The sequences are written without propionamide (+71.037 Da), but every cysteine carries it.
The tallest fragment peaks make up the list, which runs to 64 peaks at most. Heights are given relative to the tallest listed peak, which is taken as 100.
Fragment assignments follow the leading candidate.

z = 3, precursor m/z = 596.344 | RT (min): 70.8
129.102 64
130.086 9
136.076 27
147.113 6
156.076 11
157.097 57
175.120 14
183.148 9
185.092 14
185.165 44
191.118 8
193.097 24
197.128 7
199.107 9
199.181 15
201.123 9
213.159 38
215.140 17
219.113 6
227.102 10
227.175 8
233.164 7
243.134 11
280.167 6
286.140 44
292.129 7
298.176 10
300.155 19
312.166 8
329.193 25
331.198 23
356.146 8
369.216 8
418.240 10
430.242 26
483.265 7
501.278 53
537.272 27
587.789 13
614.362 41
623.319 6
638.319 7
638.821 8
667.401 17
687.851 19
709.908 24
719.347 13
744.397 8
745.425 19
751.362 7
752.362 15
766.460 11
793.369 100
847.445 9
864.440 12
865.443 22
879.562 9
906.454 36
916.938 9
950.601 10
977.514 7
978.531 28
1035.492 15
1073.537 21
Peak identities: 129.10: y1-H2O, 157.10: a2, 709.91: y12^2, 745.43: y13^2, 667.40: y5, 185.09: b2, 766.46: y6, 950.60: y8, 298.18: b3, 130.09: y1-NH3, 879.56: y7, 369.22: b4, 280.17: b3-H2O, 147.11: y1
Likeliest peptide: SPIAPEELALVHNLRK
Estimated probability: 99%
Elemental formula: C80H135N23O23
Matched intensity: 22%
Backbone bonds with an ion: 8 of 15
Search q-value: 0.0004
Organism: Homo sapiens

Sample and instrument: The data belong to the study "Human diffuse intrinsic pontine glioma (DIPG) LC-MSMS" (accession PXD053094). Origin (species): Homo sapiens. Conditions of this sample: material: anti-Flag immunoprecipitate from whole-cell lysate; extract: Flag affinity pull-down, SDS-PAGE gel bands. The digesting enzyme was trypsin. Which instrument and fragmentation? Q Exactive HF and HCD.